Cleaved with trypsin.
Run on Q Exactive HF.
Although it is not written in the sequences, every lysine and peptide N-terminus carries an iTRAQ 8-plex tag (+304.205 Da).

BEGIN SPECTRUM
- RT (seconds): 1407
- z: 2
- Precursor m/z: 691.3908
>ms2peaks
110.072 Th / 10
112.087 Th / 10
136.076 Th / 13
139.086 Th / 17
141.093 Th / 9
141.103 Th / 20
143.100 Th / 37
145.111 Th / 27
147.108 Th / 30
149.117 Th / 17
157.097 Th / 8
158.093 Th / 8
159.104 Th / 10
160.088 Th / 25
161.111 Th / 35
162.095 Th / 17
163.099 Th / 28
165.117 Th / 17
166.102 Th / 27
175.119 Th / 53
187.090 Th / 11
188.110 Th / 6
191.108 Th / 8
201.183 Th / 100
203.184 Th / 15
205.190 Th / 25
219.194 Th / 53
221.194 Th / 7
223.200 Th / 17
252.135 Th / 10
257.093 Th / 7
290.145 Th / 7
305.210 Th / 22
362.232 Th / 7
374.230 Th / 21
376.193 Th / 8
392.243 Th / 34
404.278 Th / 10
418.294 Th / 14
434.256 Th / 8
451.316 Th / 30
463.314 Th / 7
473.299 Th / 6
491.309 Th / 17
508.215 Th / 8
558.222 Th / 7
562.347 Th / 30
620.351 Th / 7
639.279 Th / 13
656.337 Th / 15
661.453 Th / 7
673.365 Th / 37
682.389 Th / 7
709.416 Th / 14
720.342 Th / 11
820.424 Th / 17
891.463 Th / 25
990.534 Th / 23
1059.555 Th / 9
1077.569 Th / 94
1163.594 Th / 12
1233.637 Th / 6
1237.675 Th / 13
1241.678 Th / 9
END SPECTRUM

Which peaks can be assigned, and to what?
y(1)+ 175.119
y(4)+ 376.193
y(7)+ 673.365
y(8)+ 820.424
y(9)+ 891.463
y(10)+ 990.534
b(1)+ 392.243
b(2)+ 491.309
b(3)+ 562.347
b(4)+ 709.416
y(1)-NH3+ 158.093
y(7)-NH3+ 656.337
b(2)-H2O+ 473.299
a(2)+ 463.314
parent-H2O++ 682.389
R-NH3 immonium 112.087
tag ion 305.210

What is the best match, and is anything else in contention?
SVAFPSIGSGR
Chance of being right: 99%
Alternatives: none close

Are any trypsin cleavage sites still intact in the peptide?
No missed sites.

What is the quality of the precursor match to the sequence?
With a calculated m/z of 691.3907, the error comes to +0.2 ppm.

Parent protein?
MacroH2A.1 histone (A0A3Q1FLJ8), residues 305 to 315; the same sequence is also encoded elsewhere (other genes: 1).

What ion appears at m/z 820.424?
At m/z 820.424: y(8)+, corresponding to the last 8 residues (FPSIGSGR), charge 1+.